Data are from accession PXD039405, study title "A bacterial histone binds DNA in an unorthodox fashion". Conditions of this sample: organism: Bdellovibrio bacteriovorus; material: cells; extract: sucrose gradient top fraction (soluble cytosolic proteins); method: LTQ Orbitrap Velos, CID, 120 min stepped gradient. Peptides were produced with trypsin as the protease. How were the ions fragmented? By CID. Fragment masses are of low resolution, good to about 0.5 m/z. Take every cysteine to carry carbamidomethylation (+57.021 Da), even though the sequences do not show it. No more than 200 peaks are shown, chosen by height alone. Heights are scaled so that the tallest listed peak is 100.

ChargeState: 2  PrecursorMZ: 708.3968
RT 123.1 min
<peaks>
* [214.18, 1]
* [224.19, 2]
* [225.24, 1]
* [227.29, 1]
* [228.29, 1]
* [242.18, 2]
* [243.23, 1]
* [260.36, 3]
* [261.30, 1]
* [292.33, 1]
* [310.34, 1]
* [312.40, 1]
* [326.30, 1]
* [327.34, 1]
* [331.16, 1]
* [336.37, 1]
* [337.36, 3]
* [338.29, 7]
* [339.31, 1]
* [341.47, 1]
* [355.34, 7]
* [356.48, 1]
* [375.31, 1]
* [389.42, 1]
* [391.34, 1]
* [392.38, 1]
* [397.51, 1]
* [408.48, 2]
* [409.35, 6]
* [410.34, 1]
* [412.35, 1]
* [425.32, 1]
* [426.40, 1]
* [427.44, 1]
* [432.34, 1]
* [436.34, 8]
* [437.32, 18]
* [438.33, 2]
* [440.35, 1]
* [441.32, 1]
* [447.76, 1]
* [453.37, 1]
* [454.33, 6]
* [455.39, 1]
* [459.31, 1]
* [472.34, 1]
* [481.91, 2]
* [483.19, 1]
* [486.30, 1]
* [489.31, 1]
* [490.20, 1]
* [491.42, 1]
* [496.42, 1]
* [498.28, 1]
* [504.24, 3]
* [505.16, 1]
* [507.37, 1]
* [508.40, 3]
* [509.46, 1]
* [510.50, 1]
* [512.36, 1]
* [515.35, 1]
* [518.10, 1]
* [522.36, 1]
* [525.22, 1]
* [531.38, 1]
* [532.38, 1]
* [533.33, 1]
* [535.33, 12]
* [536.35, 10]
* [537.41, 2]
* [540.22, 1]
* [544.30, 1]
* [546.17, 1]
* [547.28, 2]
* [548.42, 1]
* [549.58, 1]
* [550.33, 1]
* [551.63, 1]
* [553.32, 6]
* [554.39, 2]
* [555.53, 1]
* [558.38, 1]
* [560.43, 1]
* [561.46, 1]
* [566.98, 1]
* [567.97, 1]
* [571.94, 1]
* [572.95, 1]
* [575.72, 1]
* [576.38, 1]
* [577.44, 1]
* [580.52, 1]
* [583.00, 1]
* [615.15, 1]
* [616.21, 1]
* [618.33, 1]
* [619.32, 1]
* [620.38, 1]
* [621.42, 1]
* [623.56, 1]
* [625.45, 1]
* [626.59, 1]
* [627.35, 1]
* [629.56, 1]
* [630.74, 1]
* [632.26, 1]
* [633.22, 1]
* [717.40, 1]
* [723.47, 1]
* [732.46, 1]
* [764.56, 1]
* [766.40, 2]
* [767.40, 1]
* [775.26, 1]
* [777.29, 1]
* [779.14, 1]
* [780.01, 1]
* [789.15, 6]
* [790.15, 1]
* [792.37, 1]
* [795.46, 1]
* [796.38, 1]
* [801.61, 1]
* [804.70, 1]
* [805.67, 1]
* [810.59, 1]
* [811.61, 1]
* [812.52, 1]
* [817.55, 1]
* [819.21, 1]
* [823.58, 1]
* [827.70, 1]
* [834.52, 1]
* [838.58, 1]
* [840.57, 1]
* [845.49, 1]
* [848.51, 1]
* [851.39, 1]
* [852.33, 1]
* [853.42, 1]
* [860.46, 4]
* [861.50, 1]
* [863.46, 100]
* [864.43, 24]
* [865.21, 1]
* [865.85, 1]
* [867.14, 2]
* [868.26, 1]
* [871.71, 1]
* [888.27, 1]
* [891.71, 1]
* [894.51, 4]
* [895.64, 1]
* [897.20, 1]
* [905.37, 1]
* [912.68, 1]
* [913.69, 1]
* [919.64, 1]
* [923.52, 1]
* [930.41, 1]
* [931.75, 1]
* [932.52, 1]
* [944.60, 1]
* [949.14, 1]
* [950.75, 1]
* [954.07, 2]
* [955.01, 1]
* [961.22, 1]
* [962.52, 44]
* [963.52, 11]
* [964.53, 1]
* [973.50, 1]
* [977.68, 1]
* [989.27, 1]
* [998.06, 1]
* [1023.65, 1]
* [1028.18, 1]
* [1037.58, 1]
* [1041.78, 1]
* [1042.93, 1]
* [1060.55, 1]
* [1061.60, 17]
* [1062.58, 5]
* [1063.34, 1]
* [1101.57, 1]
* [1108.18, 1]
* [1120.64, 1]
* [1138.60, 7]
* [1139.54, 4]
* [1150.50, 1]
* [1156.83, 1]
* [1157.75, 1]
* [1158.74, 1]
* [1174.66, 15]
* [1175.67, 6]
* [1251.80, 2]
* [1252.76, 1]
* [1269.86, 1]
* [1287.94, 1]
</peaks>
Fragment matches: b2-H2O = 224.19, y2 = 260.36, b3-H2O = 337.36, b3-NH3 = 338.29, b3 = 355.34, b3 M+1 = 356.48, b4-H2O = 436.34, b4-NH3 = 437.32, b4-NH3 M+1 = 438.33, b4 = 454.33, b4 M+1 = 455.39, y8++ = 481.91, y4 = 504.24, y4 M+1 = 505.16, b5-H2O = 535.33, b5 = 553.32, b5 M+1 = 554.39, y6 = 766.40, y6 M+1 = 767.40, y7 = 863.46, y7 M+1 = 864.43, b8-H2O = 894.51, b8-H2O M+1 = 895.64, y8 = 962.52, y8 M+1 = 963.52, y9 = 1061.60, y9 M+1 = 1062.58, b10-H2O = 1138.60, y10 = 1174.66, y10 M+1 = 1175.67, b11-H2O = 1251.80, b11-H2O M+1 = 1252.76
Peptide call: QLLVVPFDEDLK 0.99
Elemental formula: C66H106N14O20
Precursor mass error: +5.8 ppm
Intensity explained: 72%
Bonds covered: 7 of 11
Source protein: Tetratricopeptide repeat protein (B9G79_18020, A0A1Z3NCX8)
Position in protein: 147-158
Order taken from the database: Q1-L2, F7-D8, E9-D10, L11-K12